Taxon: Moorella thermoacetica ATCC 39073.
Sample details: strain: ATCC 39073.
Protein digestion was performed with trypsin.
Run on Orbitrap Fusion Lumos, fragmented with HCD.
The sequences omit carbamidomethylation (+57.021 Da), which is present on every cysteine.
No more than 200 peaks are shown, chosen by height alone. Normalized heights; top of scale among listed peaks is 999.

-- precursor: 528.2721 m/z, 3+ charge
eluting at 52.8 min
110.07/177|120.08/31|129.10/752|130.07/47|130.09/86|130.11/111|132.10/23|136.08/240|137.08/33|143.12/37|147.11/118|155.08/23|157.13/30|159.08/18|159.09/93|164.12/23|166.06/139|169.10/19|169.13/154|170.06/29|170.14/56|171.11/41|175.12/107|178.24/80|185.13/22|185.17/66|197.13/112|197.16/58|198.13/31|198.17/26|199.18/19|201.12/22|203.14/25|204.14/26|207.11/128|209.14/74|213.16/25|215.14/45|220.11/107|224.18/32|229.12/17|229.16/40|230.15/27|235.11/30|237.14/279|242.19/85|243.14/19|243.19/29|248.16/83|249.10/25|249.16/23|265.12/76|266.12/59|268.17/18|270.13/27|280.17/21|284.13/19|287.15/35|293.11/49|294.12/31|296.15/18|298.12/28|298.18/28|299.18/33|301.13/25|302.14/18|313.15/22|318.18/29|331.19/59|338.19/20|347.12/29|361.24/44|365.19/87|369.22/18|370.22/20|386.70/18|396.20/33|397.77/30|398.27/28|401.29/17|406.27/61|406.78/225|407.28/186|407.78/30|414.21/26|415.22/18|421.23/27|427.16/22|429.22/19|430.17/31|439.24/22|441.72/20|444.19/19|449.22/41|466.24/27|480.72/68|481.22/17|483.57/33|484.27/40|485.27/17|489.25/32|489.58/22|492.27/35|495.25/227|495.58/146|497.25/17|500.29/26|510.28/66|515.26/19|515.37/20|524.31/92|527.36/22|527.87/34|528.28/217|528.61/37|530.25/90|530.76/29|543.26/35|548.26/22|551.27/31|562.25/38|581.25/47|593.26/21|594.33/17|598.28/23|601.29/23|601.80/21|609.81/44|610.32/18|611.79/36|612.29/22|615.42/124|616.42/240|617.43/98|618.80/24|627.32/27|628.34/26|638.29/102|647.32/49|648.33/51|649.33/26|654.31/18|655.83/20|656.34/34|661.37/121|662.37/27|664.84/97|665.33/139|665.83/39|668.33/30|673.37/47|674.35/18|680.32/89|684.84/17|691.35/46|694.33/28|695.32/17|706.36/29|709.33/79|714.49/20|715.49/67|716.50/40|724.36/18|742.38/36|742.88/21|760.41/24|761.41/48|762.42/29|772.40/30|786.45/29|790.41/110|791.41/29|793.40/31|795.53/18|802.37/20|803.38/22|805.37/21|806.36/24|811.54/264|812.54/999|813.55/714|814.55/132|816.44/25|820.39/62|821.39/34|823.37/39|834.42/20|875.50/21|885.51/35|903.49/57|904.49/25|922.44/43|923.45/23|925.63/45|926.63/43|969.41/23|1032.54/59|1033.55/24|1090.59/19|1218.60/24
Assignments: y1-18 (129.10); b2 (237.14); Y immonium (136.08); y11^3+ (495.25); p^3+ (528.28); H immonium (110.07); y11^3+ iso1 (495.58); y10-17^2+ (665.33); y5 (661.37); y1 (147.11); y1-18 iso1 (130.11); y6 (790.41); y10-18^2+ (664.84); W immonium (159.09); y4 (524.31); b8^2+ (530.25); b5 (680.32); b3 (365.19); y1-17 (130.09); y2 (248.16); a2 (209.14); y5^2+ (331.19); y8 (1032.54); y7 (903.49); y3 (361.24); y9^2+ (609.81); b7 (922.44); y10-17^2+ iso1 (665.83); p^3+ iso1 (528.61); b9^2+ (611.79); internal-IEHY (543.26); Y immonium iso1 (137.08); b4 (551.27); b6 (793.40); internal-EHY (430.17); y6-18 (772.40); b10^2+ (668.33); y6 iso1 (791.41); b8^2+ iso1 (530.76); y2-18 (230.15); y5 iso1 (662.37); y7 iso1 (904.49); y2 iso1 (249.16); b7 iso1 (923.45); y9-17^2+ (601.29); b9^2+ iso1 (612.29); y9-17^2+ iso1 (601.80); internal-HYLT (515.26); internal-QWE (444.19); y9^2+ iso1 (610.32); y6-18^2+ (386.70)
Match: VHQWEIEHYLTK
Posterior probability: 99%
Not ruled out: none in contention
Mods: none | Theoretical neutral mass: 1581.7940 Da | Matched intensity: 35% | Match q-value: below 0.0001 | Neutral mass: 1581.794 Da
Likely co-fragmented peptide: KIPVTILLR, 2+, precursor 526.86. Ions: y1 (175.12); b2 (242.19); y3 (401.29); y5 (615.42); y6 (714.49); y7 (811.54)